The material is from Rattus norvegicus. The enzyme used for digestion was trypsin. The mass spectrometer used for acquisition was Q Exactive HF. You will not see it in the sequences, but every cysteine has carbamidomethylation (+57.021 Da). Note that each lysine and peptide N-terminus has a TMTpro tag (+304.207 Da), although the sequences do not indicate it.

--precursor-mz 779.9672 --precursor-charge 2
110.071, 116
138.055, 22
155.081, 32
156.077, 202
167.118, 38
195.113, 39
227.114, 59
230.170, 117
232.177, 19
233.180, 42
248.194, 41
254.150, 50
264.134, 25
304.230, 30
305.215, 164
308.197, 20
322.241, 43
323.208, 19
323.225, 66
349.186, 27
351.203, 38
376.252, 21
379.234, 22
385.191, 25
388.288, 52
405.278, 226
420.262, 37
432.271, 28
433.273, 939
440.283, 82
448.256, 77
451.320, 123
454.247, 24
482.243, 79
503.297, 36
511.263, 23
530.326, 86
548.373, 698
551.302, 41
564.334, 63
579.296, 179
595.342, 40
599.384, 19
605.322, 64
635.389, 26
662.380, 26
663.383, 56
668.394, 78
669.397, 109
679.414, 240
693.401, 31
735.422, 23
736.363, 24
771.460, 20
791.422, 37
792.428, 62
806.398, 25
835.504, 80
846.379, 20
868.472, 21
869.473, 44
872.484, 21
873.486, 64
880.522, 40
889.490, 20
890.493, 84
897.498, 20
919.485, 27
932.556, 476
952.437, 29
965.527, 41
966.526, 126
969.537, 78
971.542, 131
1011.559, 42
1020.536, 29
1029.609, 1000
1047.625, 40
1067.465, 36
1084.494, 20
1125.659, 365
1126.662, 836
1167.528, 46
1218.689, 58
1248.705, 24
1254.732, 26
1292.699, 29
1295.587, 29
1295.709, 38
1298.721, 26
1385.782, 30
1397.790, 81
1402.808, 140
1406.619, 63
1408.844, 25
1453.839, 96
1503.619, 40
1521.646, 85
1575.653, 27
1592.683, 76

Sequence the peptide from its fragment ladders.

Neutral mass 1557.920 Da (precursor m/z 779.9672, 2+).

Stepping through the y ions from the C-terminus, beginning from water plus a proton (19.018):
y1 451.320: +432.302 = K(+304.21)
y2 548.373: +97.053 = P
y3 679.414: +131.041 = M
y(n) 835.504: +156.090 = tentatively R, or G + V, order unknown
y(n) 932.556: +97.052 = P
y(n) 1029.609: +97.053 = P
y(n) 1126.662: +97.053 = P
Step from the final y ion to the whole peptide (MH+): 432.27 = Q with the terminal +304.21

b ions, from the N-terminus, starting at a proton (1.007):
b1 433.273: +432.266 = Q with the terminal +304.21
b2 530.326: +97.053 = P
b(n) 880.522: +350.196 = an unread stretch
b(n) 1011.559: +131.037 = M
From the final b ion to the whole peptide (MH+ minus water): 529.36 = tentatively K(+304.21) + P, order unknown

That gives QPPP[156.090 Da]MPK; these steps do not settle the rest.

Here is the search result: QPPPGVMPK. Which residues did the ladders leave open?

156.090 = GV (calculated 156.090)
Calculated mass 1557.920 Da; observed 1557.920 Da.

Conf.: 99%
Marked peaks: y(7) 1029.609; b(1) 433.273; y(8) 1126.662; y(2) 548.373; y(6) 932.556; y(3) 679.414; a(1) 405.278; int(PPPGVM) 579.296; tag ion 305.215; y(1) 451.320; b(2) 530.326; y(5) 835.504; int(PPGVM) 482.243; int(PPPGV) 448.256; int(PGV) 254.150; b(7) 1011.559; b(6) 880.522; int(PP) 195.113; int(PPGV) 351.203; int(PP-CO) 167.118; int(PG) 155.081; int(PPPG) 349.186; int(PGVM) 385.191; parent-NH3²⁺ 771.460; a(3) 599.384